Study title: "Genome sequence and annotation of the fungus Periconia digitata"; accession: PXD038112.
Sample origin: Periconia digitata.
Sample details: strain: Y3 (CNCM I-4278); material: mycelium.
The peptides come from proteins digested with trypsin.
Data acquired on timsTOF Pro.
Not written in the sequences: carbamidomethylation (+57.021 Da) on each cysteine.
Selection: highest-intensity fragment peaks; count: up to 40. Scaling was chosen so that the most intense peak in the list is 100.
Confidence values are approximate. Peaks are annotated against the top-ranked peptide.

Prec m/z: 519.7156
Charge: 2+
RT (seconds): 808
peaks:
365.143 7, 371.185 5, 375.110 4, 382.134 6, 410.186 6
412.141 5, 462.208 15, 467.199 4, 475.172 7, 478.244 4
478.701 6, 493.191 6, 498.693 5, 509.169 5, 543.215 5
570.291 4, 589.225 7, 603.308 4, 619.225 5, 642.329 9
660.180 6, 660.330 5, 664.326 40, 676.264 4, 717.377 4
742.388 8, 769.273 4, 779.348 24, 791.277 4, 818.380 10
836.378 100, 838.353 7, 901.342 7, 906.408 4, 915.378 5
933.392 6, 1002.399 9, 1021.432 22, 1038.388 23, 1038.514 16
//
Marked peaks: 664.326 y6 | 779.348 y7 | 836.378 y8 | 462.208 y9 2+ | 375.110 b4 | 791.277 b8 | 660.180 b7-H2O
Likeliest peptide: DSGDGDMLTK
Reliability: 0.99
Other possibilities: none
Modifications: none; Calculated mass: 1037.4335 Da; Precursor mass error: -16.3 ppm; Share of listed intensity explained: 45%; Backbone bonds with an ion: 5 of 9; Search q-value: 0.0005; Taxon: Periconia digitata; Measured neutral mass: 1037.417 Da; Order not fixed by the main ion series: G5-L8, T9-K10